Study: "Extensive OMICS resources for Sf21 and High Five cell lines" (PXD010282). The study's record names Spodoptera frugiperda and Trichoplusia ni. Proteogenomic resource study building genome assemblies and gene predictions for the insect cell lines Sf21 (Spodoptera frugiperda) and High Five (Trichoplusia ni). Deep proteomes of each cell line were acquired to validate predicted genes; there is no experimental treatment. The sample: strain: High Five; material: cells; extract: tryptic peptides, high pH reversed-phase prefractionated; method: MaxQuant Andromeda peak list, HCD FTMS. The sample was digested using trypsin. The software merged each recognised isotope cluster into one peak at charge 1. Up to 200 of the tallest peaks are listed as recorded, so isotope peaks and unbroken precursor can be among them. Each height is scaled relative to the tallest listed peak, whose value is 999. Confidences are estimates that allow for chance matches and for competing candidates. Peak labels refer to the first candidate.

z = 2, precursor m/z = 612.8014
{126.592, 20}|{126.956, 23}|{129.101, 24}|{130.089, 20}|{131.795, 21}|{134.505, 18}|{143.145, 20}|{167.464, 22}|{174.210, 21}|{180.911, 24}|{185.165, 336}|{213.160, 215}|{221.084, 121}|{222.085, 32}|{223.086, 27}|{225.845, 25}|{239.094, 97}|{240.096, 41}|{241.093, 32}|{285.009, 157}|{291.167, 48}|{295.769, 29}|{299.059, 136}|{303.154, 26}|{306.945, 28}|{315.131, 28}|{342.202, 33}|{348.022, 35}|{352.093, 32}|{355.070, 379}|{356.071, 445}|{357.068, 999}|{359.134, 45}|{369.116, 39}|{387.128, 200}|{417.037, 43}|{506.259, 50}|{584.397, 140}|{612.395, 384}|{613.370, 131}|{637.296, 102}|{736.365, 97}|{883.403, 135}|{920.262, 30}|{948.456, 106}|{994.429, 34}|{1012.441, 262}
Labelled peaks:
  291.167 y3 +SGK
  506.259 y5 +NT
  637.296 y6 +M
  736.365 y7 +V
  883.403 y8 +M(ox)
  1012.441 y9 +E
  213.160 b2 +VL
  342.202 b3 +E
  129.101 y1-H2O
  994.429 y9-H2O
  185.165 a2
What it could be:
- VLEM(ox)VMNTSGK (99%)
Calculated monoisotopic mass: 1223.5890 Da | Intensity explained: 25% | Observed mass: 1223.588 Da | Stretches of unproven order: V1-L2, N7-T8, S9-K11